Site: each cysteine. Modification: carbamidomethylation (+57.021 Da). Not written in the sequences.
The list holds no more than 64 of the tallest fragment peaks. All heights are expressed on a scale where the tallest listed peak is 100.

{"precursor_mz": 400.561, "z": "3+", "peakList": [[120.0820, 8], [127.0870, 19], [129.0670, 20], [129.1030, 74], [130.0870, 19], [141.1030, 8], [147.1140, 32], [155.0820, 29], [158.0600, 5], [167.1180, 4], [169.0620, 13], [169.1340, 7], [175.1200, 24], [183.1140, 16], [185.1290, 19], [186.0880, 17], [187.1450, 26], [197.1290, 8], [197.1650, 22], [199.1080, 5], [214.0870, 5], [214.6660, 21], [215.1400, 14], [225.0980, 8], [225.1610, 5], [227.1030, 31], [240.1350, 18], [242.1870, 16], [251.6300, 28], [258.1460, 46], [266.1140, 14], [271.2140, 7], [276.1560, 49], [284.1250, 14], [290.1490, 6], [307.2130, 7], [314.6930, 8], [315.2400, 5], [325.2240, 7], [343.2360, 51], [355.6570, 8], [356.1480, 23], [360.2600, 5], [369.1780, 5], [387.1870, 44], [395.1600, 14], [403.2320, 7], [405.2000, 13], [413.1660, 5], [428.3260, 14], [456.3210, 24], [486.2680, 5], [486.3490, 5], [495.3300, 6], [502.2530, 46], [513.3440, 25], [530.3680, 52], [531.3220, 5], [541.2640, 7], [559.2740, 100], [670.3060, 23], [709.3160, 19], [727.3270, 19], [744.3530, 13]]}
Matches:
#1 KITIGQGPEEK	99%
Calculated mass: 1198.6558 Da; Explained intensity: 71%; Bonds covered: 9 of 10; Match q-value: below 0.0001; Observed mass: 1198.661 Da
Annotated peaks: y1 at 147.1140; y2 at 276.1560; y3 at 405.2000; y4 at 502.2530; y4++ at 251.6300; y5 at 559.2740; y7 at 744.3530; b2 at 242.1870; b3 at 343.2360; b4 at 456.3210; b5 at 513.3440; y1-H2O at 129.1030; y1-NH3 at 130.0870; y2-H2O at 258.1460; y3-H2O at 387.1870; y5-H2O at 541.2640; y6-NH3 at 670.3060; y7-NH3 at 727.3270; b2-NH3 at 225.1610; b3-H2O at 325.2240; b5-H2O at 495.3300; a3 at 315.2400; a4 at 428.3260; int(GP-CO) at 127.0870; int(GP) at 155.0820; int(GQ) at 186.0880; int(IT-CO) at 187.1450; int(IT-H2O) at 197.1290; int(PE-CO) at 199.1080; int(IT) at 215.1400; int(PE) at 227.1030; int(GPE-H2O) at 266.1140; int(GPE) at 284.1250; int(PEE) at 356.1480; int(GPEE) at 413.1660

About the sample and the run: In terms of species, the sample is from Arabidopsis thaliana. Sample details: strain: Col-0; genotype: wild type; material: seedlings (cotyledons); treatment: lincomycin; time: 6 days after sowing; extract: soluble protein fraction. Protease used: trypsin. Mass spectrometer used: Q Exactive.